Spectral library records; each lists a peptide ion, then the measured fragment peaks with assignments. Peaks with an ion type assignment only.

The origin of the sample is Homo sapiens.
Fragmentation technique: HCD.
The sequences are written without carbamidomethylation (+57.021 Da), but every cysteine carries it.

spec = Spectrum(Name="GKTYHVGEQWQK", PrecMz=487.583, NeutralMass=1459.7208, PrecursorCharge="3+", mz=[101.0715, 102.0554, 110.0715, 129.1024, 130.0863, 136.0757, 147.1128, 159.0915, 169.0976, 186.1235, 257.1613, 258.1439, 275.1718, 294.1510, 315.1279, 384.1658, 402.1772, 461.2516, 501.2440, 506.2525, 569.2817, 572.2826, 587.2935, 589.3033, 638.3143, 701.3176, 758.3492, 775.3737, 857.4093, 874.4399, 1011.4907], RelativeIntensity=[11, 8, 26, 100, 13, 20, 15, 27, 7, 13, 6, 11, 6, 6, 8, 6, 24, 7, 4, 11, 4, 6, 15, 4, 3, 12, 6, 24, 3, 13, 4], ion=["imm Q", "imm E", "imm H", "y1-H2O", "y1-NH3", "imm Y", "y1", "imm W", "b2-NH3", "b2", "y2-H2O", "y2-NH3", "y2", "b5++", "int(GEQ)", "int(TYH-H2O)", "int(TYH)", "y3", "int(TYHV)", "y8++", "b5-H2O", "y4-NH3", "b5", "y4", "y10++", "y5-NH3", "y6-NH3", "y6", "y7-NH3", "y7", "y8"])
Estimated probability: 0.99

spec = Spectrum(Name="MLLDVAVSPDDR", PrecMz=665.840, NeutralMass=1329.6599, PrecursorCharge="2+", mz=[143.1185, 158.0912, 171.1133, 175.1195, 187.1081, 199.1813, 201.1239, 213.0877, 215.1033, 217.1376, 227.1756, 229.1190, 245.1326, 258.1454, 273.1203, 286.1407, 290.1468, 328.1879, 342.2033, 358.2169, 385.2083, 388.1489, 399.2245, 405.1729, 415.1490, 441.2719, 455.2344, 473.2443, 485.1995, 502.2256, 571.2527, 572.2345, 572.3152, 589.2597, 615.3560, 643.3515, 670.3182, 688.3282, 741.3530, 759.3650, 858.4332, 956.4345, 973.4613, 1068.5428, 1086.5452, 1199.6354], RelativeIntensity=[2, 2, 3, 28, 3, 4, 3, 1, 4, 86, 3, 6, 55, 1, 2, 7, 44, 10, 14, 10, 3, 2, 7, 2, 1, 3, 1, 21, 9, 18, 1, 4, 2, 58, 1, 4, 2, 57, 2, 100, 44, 2, 56, 2, 41, 3], ion=["int(VA-CO)", "y1-NH3", "int(VA)", "y1", "int(VS)", "int(LL-CO)", "int(LD-CO)", "int(PD)", "int(DV)", "a2", "int(LL)", "int(LD)", "b2", "int(AVS)", "y2-NH3", "int(DVA)", "y2", "int(LDV)", "int(LLD)", "b3", "int(DVAV)", "y3-NH3", "int(LDVA)", "y3", "int(SPDD)", "int(LLDV)", "b4-H2O", "b4", "y4-NH3", "y4", "y5-H2O", "y5-NH3", "b5", "y5", "a6", "b6", "y6-H2O", "y6", "y7-H2O", "y7", "y8", "y9-NH3", "y9", "y10-H2O", "y10", "y11"])
Estimated probability: 0.99